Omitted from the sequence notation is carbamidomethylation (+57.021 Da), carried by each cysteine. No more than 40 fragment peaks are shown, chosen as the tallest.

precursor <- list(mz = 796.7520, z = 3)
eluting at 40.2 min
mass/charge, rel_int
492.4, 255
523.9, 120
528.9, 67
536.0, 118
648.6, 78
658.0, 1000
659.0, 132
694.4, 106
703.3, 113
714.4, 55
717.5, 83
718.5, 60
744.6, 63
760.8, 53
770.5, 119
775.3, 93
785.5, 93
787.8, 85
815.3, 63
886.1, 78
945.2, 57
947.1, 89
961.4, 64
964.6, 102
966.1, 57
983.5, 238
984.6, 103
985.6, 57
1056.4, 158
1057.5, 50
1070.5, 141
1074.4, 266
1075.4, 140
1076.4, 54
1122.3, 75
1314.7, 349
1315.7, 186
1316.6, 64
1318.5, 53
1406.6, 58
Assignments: 815.3 = y7; 983.5 = y9 +PA; 492.4 = y9 2+; 1070.5 = y10 +S; 536.0 = y10 2+; 1314.7 = y12 +PF; 658.0 = y12 2+; 714.4 = y13 2+ +I; 945.2 = y17 2+; 961.4 = b8; 1074.4 = b9 +I; 1318.5 = b11 +PF; 703.3 = b12 2+ +S; 787.8 = b14 2+ +PA; 694.4 = b12-H2O 2+; 984.6 = y9 M+1; 1075.4 = b9 M+1; 1315.7 = y12 M+1
Proposed peptides:
1. EKELSMENIPFSPAELAELLK (prob. 0.90)
Formula: C107H174N24O35S | Share of listed intensity explained: 65% | Bonds covered: 6 of 20 | Organism: Eubacterium limosum | Order not shown by the fragments: E1-L4, S5-N8, P10-F11, P13-A14, E15-K21

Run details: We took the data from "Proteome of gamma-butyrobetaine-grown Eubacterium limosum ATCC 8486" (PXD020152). The origin of the sample is Eubacterium limosum. Protein cleavage by trypsin. Source instrument: Orbitrap Fusion. Expect fragment mass errors of up to 0.5 m/z.